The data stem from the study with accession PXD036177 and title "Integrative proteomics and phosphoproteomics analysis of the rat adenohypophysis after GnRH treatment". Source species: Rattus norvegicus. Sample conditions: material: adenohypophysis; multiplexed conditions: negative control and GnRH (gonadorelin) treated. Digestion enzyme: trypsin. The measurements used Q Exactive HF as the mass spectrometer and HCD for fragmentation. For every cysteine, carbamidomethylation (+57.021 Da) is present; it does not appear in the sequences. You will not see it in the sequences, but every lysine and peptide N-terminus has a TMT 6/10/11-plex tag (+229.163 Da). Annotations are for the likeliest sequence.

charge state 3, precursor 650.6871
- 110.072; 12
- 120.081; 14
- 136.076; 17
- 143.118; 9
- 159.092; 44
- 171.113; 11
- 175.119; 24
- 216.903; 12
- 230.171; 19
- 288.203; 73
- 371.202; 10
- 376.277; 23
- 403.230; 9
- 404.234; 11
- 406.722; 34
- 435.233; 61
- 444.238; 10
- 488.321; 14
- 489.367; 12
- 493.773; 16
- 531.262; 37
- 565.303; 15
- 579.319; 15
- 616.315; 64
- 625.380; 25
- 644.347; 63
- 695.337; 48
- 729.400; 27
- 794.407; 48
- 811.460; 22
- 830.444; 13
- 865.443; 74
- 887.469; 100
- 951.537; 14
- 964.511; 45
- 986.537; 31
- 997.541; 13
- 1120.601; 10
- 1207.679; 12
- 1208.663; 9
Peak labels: 136.076 -> Y immonium, 143.118 -> int VA-CO, 171.113 -> int VA, 175.119 -> y1, 230.171 -> intact tag, 288.203 -> y2, 403.230 -> y3, 404.234 -> b2, 616.315 -> b4, 695.337 -> y5, 729.400 -> b5, 794.407 -> y6, 830.444 -> b6, 865.443 -> y7, 887.469 -> b7, 964.511 -> y8, 986.537 -> b8, 1120.601 -> y10
Putative peptide: SSPDLTGVVAVYEDLR (firm, 99%)
PTMs: only the fixed ones
Monoisotopic mass: 1949.0309 Da
Precursor mass error: +4.4 ppm
Explained intensity: 57%
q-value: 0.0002
From protein: Target of myb1 homolog (Chicken), isoform CRA_a (Tom1, A6JY95)
Location: 130-145
Protein's organism: Rattus norvegicus
Precursor neutral mass: 1949.039 Da